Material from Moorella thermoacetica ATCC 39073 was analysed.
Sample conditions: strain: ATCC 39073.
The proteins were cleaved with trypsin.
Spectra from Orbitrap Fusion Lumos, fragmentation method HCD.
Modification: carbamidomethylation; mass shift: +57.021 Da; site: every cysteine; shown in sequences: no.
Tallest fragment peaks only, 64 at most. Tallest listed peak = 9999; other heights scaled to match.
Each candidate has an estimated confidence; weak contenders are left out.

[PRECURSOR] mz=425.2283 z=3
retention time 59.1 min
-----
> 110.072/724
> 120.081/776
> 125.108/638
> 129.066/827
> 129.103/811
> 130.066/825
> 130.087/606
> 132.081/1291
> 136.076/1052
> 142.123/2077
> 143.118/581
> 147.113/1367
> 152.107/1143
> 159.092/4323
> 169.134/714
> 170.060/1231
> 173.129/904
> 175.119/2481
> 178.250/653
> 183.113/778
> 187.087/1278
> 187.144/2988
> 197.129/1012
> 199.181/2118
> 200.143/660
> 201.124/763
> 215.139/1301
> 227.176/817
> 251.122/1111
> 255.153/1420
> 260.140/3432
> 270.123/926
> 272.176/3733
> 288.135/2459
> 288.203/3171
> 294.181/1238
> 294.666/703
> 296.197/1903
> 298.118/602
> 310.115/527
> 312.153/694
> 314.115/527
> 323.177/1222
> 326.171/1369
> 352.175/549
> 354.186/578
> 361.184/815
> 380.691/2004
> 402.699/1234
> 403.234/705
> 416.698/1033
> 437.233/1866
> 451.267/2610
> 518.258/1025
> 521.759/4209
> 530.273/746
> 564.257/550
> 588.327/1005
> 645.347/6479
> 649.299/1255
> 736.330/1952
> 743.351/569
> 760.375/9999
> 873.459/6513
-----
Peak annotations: y1+ 175.12 | y2+ 288.20 | y3+ 451.27 | y4+ 588.33 | y4++ 294.67 | y5+ 645.35 | y5++ 323.18 | y6+ 760.38 | y6++ 380.69 | y7+ 873.46 | y7++ 437.23 | y8++ 530.27 | b2+ 215.14 | y6-NH3+ 743.35 | y8-NH3++ 521.76 | b2-H2O+ 197.13 | a2+ 187.14 | internal TW-CO 260.14 | internal TW-H2O 270.12 | internal TW 288.14 | internal N[+0.9840]GH 310.12 | imm(H) 110.07 | imm(Y) 136.08 | imm(W) 159.09
Peptide: LTWIN[+0.9840]GHYLR (99%)
Precursor error: +1.2 ppm; Explained intensity: 59%; Bond coverage: 8 of 9; Precursor neutral mass: 1272.663 Da; Order not fixed by the main ion series: L1-T2